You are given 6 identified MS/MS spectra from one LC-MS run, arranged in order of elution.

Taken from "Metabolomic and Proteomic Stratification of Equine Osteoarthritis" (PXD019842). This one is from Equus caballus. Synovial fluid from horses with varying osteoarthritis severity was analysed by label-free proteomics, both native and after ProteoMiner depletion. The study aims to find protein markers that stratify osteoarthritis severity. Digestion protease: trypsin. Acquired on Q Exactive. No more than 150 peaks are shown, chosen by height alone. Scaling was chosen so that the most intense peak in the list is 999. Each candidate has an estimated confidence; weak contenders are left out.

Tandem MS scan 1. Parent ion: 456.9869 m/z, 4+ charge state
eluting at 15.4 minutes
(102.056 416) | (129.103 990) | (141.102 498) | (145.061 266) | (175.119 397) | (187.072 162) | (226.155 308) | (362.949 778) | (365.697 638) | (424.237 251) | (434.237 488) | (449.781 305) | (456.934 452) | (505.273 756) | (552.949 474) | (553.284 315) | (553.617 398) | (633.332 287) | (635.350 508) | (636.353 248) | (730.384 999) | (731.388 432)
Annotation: 175.119 -> y(1) +R; 434.237 -> y(4) +GTT; 505.273 -> y(5) +A; 633.332 -> y(6) +Q; 730.384 -> y(7) +P; 365.697 -> y(7)++; 635.350 -> y(12)++; 552.949 -> y(16)+++; 141.102 -> a(2); 145.061 -> int. SG; 187.072 -> int. GE; 226.155 -> int. PK; 102.056 -> immonium E; 553.284 -> y(16)+++ 13C; 553.617 -> y(16)+++ 13C2; 731.388 -> y(7) 13C
Peptide matches:
#1 APSGENPKEGKPQAGTTR, probability 90%

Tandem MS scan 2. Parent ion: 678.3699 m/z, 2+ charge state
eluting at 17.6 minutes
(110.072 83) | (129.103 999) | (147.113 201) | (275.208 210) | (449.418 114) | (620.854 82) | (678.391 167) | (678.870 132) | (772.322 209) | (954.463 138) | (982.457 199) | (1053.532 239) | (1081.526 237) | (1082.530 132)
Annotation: 147.113 -> y(1) +K; 275.208 -> y(2) +K; 620.854 -> y(11)++; 772.322 -> b(7); 982.457 -> b(9) +PI; 1081.526 -> b(10) +V; 129.103 -> y(1)-H2O; 954.463 -> a(9); 1053.532 -> a(10); 1082.530 -> b(10) 13C
Peptide matches:
#1 DGQERDAPIVKK, probability 90%

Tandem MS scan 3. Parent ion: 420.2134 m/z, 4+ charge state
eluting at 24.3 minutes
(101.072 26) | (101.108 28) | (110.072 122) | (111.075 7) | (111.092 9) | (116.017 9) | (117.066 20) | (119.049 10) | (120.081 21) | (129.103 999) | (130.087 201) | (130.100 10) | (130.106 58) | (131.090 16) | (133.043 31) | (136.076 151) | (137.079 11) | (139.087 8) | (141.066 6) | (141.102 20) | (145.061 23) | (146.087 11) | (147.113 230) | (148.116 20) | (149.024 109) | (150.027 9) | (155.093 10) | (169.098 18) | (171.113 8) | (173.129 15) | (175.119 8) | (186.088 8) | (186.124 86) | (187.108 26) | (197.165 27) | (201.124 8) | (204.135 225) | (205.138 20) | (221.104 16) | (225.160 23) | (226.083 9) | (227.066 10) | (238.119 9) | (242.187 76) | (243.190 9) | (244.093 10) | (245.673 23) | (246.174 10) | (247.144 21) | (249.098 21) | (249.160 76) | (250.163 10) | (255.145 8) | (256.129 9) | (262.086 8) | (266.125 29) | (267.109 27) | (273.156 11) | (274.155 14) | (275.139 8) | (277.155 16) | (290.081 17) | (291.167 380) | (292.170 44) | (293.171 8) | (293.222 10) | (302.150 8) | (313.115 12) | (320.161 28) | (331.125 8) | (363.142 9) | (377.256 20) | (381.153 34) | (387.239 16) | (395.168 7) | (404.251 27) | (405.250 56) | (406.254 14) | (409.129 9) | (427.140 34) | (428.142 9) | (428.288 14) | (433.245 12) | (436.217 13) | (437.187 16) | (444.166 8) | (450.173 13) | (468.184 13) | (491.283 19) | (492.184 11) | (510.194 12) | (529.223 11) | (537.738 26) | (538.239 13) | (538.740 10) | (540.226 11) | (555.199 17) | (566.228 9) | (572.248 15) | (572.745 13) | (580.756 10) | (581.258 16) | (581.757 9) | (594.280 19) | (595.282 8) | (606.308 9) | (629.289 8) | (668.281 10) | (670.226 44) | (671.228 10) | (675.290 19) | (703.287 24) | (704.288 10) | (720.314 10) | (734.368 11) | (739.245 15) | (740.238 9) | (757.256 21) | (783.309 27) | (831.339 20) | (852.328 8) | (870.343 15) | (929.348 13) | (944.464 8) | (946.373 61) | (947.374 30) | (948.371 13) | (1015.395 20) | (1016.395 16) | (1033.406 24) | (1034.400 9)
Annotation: 147.113 -> y(1) +K; 277.155 -> b(2) +YI; 437.187 -> b(3) +C[Carbamidomethyl]; 566.228 -> b(4) +E; 703.287 -> b(5) +H; 831.339 -> b(6) +Q; 946.373 -> b(7) +D; 1033.406 -> b(8) +S; 129.103 -> y(1)-H2O; 130.087 -> y(1)-NH3; 242.187 -> y(2)-H2O; 428.288 -> y(4)-NH3; 929.348 -> b(7)-NH3; 1015.395 -> b(8)-H2O; 249.160 -> a(2); 675.290 -> a(5); 255.145 -> int. SGK-H2O; 273.156 -> int. SGK; 313.115 -> int. QDS-H2O; 331.125 -> int. QDS; 381.153 -> int. HQD; 395.168 -> int. EHQ; 409.129 -> int. C[Carbamidomethyl]EH-H2O; 427.140 -> int. C[Carbamidomethyl]EH; 468.184 -> int. HQDS; 510.194 -> int. EHQD; 540.226 -> int. IC[Carbamidomethyl]EH; 555.199 -> int. C[Carbamidomethyl]EHQ; 101.072 -> immonium Q; 101.108 -> immonium K; 110.072 -> immonium H; 133.043 -> immonium C(cam); 136.076 -> immonium Y; 111.075 -> immonium H 13C; 130.106 -> y(1)-H2O 13C; 131.090 -> y(1)-NH3 13C; 137.079 -> immonium Y 13C; 148.116 -> y(1) 13C; 243.190 -> y(2)-H2O 13C; 250.163 -> a(2) 13C; 428.142 -> int. C[Carbamidomethyl]EH 13C; 704.288 -> b(5) 13C; 947.374 -> b(7) 13C; 948.371 -> b(7) 13C2; 1016.395 -> b(8)-H2O 13C
Peptide matches:
#1 YIC[Carbamidomethyl]EHQDSISGKLK, probability 99%

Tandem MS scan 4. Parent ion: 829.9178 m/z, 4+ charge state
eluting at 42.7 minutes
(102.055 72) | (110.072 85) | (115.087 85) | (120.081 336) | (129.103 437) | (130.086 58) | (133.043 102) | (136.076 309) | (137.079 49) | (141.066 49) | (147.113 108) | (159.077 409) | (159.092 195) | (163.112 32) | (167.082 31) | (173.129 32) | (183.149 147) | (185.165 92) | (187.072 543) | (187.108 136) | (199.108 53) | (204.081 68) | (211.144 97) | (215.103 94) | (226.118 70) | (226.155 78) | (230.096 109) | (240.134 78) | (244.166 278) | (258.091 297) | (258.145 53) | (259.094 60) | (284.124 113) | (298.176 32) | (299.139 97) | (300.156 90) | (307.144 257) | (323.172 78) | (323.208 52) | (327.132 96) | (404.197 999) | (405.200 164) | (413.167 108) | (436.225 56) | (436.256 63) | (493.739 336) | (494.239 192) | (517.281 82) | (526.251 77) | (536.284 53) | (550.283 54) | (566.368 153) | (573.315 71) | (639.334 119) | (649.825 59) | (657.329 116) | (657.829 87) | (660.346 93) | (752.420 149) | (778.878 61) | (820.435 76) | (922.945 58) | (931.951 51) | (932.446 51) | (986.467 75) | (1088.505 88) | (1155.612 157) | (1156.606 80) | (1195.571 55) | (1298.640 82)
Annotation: 147.113 -> y(1) +K; 307.144 -> y(2) +C[Carbamidomethyl]; 404.197 -> y(3) +P; 517.281 -> y(4) +I; 1155.612 -> y(10); 187.072 -> b(2) +DA; 300.156 -> b(3) +L; 129.103 -> y(1)-H2O; 130.086 -> y(1)-NH3; 159.077 -> a(2); 284.124 -> int. EPG; 323.172 -> int. PPQ; 327.132 -> int. PND; 413.167 -> int. EPGE; 436.256 -> int. LPPQ; 526.251 -> int. PGEEL; 573.315 -> int. PPQIH; 639.334 -> int. PGEELL; 660.346 -> int. PPQIHS; 102.055 -> immonium E; 110.072 -> immonium H; 133.043 -> immonium C(cam); 136.076 -> immonium Y; 137.079 -> immonium Y 13C; 405.200 -> y(3) 13C; 1156.606 -> y(10) 13C
Peptide matches:
#1 DALPPQIHSPNDLVDYEKEPGEELLIPC[Carbamidomethyl]K, probability 90%

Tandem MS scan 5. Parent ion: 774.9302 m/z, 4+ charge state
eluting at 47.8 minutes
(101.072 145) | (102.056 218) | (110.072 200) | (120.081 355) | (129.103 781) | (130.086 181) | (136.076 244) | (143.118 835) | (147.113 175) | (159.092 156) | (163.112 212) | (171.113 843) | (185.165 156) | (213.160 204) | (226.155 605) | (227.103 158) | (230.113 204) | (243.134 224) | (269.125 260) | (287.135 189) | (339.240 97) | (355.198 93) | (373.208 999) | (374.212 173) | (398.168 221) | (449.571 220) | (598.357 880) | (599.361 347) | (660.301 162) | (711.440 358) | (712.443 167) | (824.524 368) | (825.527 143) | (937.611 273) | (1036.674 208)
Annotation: 147.113 -> y(1) +K; 373.208 -> y(3) +PE; 598.357 -> y(5) +PK; 711.440 -> y(6) +L; 824.524 -> y(7) +I; 937.611 -> y(8) +L; 1036.674 -> y(9) +V; 171.113 -> b(2) +VA; 129.103 -> y(1)-H2O; 130.086 -> y(1)-NH3; 355.198 -> y(3)-H2O; 143.118 -> a(2); 185.165 -> int. VI-CO; 213.160 -> int. VI; 226.155 -> int. PK; 227.103 -> int. PE; 230.113 -> int. TQ; 243.134 -> int. IE; 269.125 -> int. GTQ-H2O; 287.135 -> int. GTQ; 339.240 -> int. LPK; 660.301 -> int. PFKGDD; 101.072 -> immonium Q; 102.056 -> immonium E; 120.081 -> immonium F; 374.212 -> y(3) 13C; 599.361 -> y(5) 13C; 712.443 -> y(6) 13C; 825.527 -> y(7) 13C
Peptide matches:
#1 VAEGTQVIELPFKGDDITM[Oxidation]VLILPKPEK, probability 90%

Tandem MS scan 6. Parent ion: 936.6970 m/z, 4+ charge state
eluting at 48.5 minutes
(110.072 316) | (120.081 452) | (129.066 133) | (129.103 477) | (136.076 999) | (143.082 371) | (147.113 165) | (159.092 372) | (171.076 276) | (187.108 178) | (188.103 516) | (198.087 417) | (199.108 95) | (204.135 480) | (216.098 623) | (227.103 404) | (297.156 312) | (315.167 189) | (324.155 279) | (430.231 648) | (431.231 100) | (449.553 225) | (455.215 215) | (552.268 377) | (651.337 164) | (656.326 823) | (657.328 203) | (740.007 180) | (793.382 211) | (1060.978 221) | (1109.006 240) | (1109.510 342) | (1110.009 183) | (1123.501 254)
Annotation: 147.113 -> y(1) +K; 204.135 -> y(2) +G; 430.231 -> y(4) +PE; 656.326 -> y(6) +PE; 793.382 -> y(7) +H; 1123.501 -> y(10) +SNE; 1109.006 -> y(19)++; 216.098 -> b(2) +NT; 315.167 -> b(3) +V; 129.103 -> y(1)-H2O; 187.108 -> y(2)-NH3; 198.087 -> b(2)-H2O; 297.156 -> b(3)-H2O; 188.103 -> a(2); 199.108 -> int. PE-CO; 227.103 -> int. PE; 324.155 -> int. PPE; 455.215 -> int. PEID; 552.268 -> int. PPEID; 651.337 -> int. PPEIDV; 110.072 -> immonium H; 120.081 -> immonium F; 136.076 -> immonium Y; 159.092 -> immonium W; 431.231 -> y(4) 13C; 657.328 -> y(6) 13C; 1109.510 -> y(19)++ 13C; 1110.009 -> y(19)++ 13C2
Peptide matches:
#1 NTVSVTC[Carbamidomethyl]LVKDFYPPEIDVEWQSNEHPEPEGK, probability 90%